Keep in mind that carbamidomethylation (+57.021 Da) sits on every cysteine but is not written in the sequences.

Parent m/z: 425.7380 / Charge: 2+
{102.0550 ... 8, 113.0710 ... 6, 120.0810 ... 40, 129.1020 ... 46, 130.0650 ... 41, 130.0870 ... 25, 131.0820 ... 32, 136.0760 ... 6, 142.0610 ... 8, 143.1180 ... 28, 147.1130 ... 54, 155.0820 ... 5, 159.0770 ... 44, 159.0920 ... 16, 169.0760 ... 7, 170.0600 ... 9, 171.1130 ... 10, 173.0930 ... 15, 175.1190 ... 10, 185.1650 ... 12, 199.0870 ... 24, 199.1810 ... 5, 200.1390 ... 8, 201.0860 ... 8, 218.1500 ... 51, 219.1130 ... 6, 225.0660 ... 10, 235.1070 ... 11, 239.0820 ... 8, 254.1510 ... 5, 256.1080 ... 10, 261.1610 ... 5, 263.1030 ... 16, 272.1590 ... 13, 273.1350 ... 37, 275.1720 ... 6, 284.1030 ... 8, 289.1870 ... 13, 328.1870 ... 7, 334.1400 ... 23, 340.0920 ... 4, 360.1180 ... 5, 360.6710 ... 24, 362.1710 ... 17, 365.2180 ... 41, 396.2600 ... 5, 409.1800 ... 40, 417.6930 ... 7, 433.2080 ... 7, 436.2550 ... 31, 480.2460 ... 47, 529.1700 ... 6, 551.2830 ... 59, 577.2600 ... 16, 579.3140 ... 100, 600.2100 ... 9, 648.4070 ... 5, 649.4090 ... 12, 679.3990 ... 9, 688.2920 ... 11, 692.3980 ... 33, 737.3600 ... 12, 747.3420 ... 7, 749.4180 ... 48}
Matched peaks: 147.1130 is y1+ | 218.1500 is y2+ | 365.2180 is y3+ | 480.2460 is y4+ | 579.3140 is y5+ | 692.3980 is y6+ | 749.4180 is y7+ | 159.0770 is b2+ | 272.1590 is b3+ | 129.1020 is y1-H2O+ | 130.0870 is y1-NH3+ | 200.1390 is y2-H2O+ | 254.1510 is b3-H2O+ | 131.0820 is a2+ | 143.1180 is int. GI-CO | 171.1130 is int. GI | 219.1130 is int. FA | 235.1070 is int. DF-CO | 263.1030 is int. DF | 328.1870 is int. IVD | 334.1400 is int. DFA | 362.1710 is int. VDF | 433.2080 is int. VDFA | 120.0810 is imm(F)
Shortlist: {"TGIVDFAK": "firm, 99%"}
PTMs: none
Molecular formula: C39H63N9O12
Calculated mass: 849.4596 Da
Precursor error: +2.1 ppm
Intensity explained: 57%
Backbone bonds with an ion: 7 of 7
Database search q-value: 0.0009
Taxon: Burkholderia thailandensis

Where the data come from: The study's record names Homo sapiens and Burkholderia thailandensis. The study applies BONCAT labelling (azidonorleucine incorporated through an engineered methionyl-tRNA synthetase, then biotin click chemistry and streptavidin enrichment) to Burkholderia thailandensis. It profiles the bacterial proteome during infection of A549 human lung epithelial cells and compares it with bacterial monoculture in LB. Input lysates and enriched eluates were analysed, with three biological replicates per condition for the quantitative comparison. Enzymatic digestion was performed using trypsin. Mass spectrometer: Q Exactive.